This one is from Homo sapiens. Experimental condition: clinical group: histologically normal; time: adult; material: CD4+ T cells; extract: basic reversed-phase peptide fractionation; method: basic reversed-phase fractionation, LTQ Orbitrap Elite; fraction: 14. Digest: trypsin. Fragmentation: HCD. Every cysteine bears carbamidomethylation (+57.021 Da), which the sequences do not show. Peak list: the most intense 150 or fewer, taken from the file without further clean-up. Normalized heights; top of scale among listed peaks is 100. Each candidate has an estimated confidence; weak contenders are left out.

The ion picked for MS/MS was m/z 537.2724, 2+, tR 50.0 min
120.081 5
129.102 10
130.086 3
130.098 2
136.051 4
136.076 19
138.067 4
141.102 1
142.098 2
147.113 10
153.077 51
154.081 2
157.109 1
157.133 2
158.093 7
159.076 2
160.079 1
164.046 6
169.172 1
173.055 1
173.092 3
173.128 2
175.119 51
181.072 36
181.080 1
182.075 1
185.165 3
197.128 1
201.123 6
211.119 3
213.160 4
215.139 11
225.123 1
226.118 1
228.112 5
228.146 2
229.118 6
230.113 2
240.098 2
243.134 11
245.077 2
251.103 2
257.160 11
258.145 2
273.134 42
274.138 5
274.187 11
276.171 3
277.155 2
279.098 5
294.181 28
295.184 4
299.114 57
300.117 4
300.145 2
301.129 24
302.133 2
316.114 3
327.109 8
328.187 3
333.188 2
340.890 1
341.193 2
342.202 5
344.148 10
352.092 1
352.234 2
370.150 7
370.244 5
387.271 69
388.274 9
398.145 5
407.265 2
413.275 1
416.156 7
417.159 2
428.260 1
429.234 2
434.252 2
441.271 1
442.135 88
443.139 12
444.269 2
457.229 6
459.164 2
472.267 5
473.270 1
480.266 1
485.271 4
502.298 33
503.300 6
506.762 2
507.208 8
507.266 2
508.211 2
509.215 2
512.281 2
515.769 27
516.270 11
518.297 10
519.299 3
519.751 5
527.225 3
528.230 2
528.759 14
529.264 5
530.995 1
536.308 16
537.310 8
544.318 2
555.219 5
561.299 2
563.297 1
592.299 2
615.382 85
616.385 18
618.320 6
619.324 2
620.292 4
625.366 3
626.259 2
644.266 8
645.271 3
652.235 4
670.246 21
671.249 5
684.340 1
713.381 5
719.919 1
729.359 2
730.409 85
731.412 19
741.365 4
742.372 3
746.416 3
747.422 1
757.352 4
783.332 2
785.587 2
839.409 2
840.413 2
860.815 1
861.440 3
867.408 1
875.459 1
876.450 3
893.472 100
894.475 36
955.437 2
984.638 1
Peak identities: y1 = 175.119, y2 = 274.187, y3 = 387.271, y4 = 502.298, y5 = 615.382, y6 = 730.409, y7 = 893.472, b1 = 181.072, b3 = 459.164, y1-H2O = 157.109, y1-NH3 = 158.093, y2-NH3 = 257.160, y3-NH3 = 370.244, y4-NH3 = 485.271, y6-NH3 = 713.381, y7-H2O = 875.459, y7-NH3 = 876.450, a1 = 153.077, precursor-NH3^2+ = 528.759, internal LV-CO = 185.165, internal DL-CO = 201.123, internal LV = 213.160, internal DL = 229.118, internal YD-CO = 251.103, internal YD = 279.098, internal DLV = 328.187, internal LDL = 342.202, internal DLD = 344.148, internal LDLV = 441.271, internal DLDL = 457.229, internal YDLD = 507.208, imm. Y = 136.076, a1 13C = 154.081, b1 13C = 182.075, y3 13C = 388.274, y4 13C = 503.300, internal YDLD 13C = 508.211, precursor-NH3^2+ 13C = 529.264, y5 13C = 616.385, y6 13C = 731.412, y7 13C = 894.475
Possible peptides:
1. [+43.0058]-HYDLDLVR: near certain, 99%
Molecular formula: C47H72N14O15; Mass error: +0.1 ppm; Matched intensity: 54%; Backbone bonds with an ion: 7 of 7; Protein: N-acylethanolamine-hydrolyzing acid amidase (NAAA, Q02083); Species: Homo sapiens; Order not fixed by the main ion series: none
Likely interfering peptide: ARPFPDGLAEDIDKGEVSAR (4+, m/z 536.53): b2 = 228.146, y3 = 333.188, b4 = 472.267, y5 = 561.299, y6 = 618.320, b7 = 741.365, y7 = 746.416, y8 = 861.440